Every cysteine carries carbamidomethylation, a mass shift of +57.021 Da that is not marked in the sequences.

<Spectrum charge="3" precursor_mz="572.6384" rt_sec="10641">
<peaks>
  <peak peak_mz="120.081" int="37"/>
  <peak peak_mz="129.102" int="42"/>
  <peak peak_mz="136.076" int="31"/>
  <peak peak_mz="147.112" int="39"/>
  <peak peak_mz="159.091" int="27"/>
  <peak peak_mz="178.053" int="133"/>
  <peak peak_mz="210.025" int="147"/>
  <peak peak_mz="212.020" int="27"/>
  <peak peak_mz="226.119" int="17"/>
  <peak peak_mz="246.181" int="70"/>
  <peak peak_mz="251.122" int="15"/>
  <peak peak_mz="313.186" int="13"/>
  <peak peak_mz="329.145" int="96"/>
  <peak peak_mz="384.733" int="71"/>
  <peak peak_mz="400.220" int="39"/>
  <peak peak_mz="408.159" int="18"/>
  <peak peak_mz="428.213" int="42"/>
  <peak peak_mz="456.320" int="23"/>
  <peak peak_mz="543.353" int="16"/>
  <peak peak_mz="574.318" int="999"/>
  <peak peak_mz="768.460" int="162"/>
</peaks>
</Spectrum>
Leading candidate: MFELVDNVPQSPVIK
Certainty: 0.90
Molecular formula: C78H126N18O23S; Monoisotopic mass: 1714.8964 Da; Precursor mass error: -1.8 ppm; Bonds covered: 5 of 14; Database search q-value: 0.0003; Source protein: Cell division protein FtsZ (ftsZ, Q59692); Neutral mass: 1714.893 Da; Residues the ladder does not order: M1-E3, L4-V8, P9-Q10, P12-I14
Fragment ions: 768.460 is y7, 384.733 is y7++, 129.102 is y1-H2O, 147.112 is y1, 120.081 is imm(F), 456.320 is y4, 408.159 is b3, 543.353 is y5, 251.122 is a2

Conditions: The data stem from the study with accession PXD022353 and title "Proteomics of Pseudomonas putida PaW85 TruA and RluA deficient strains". The sample is from Pseudomonas putida KT2440. Protease for the digest: trypsin. The instrument used was LTQ Orbitrap XL.